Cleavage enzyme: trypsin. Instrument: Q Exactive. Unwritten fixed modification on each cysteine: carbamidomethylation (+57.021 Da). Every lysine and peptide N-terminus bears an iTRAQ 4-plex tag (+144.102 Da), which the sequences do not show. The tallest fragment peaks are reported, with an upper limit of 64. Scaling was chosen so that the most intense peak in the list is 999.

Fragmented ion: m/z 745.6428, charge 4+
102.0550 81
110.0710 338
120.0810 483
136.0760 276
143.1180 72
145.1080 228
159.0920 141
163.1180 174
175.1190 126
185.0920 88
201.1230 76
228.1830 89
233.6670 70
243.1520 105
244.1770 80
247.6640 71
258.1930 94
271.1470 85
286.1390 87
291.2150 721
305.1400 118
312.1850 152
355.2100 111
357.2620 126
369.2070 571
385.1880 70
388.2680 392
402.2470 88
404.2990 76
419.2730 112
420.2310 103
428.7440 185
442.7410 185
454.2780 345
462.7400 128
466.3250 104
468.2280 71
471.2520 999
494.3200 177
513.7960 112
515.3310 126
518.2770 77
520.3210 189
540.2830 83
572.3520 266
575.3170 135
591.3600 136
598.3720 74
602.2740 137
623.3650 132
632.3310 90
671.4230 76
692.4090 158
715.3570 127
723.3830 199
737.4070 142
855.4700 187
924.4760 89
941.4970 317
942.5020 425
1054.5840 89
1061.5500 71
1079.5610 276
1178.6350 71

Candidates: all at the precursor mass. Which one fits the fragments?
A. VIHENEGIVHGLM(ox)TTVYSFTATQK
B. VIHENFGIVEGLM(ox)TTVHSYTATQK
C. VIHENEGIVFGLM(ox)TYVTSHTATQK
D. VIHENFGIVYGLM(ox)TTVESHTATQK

B

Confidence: secure, 99%
Peak assignments: 102.0550 is immonium E | 110.0710 is immonium H | 120.0810 is immonium F | 136.0760 is immonium Y | 145.1080 is tag ion | 201.1230 is internal TV | 244.1770 is b1 | 247.6640 is b3^2+ | 286.1390 is internal VEG | 291.2150 is y1 | 312.1850 is b4^2+ | 357.2620 is b2 | 369.2070 is b5^2+ | 402.2470 is y2-17 | 419.2730 is y2 | 442.7410 is b6^2+ | 462.7400 is b7-17^2+ | 466.3250 is a3 | 471.2520 is b7^2+ | 494.3200 is b3 | 520.3210 is y3 | 540.2830 is y8^2+ | 591.3600 is y4 | 623.3650 is b4 | 692.4090 is y5 | 737.4070 is b5 | 855.4700 is y6 | 924.4760 is b7-17 | 941.4970 is b7 | 942.5020 is y7 | 1054.5840 is b8 | 1061.5500 is y8-18 | 1079.5610 is y8 | 1178.6350 is y9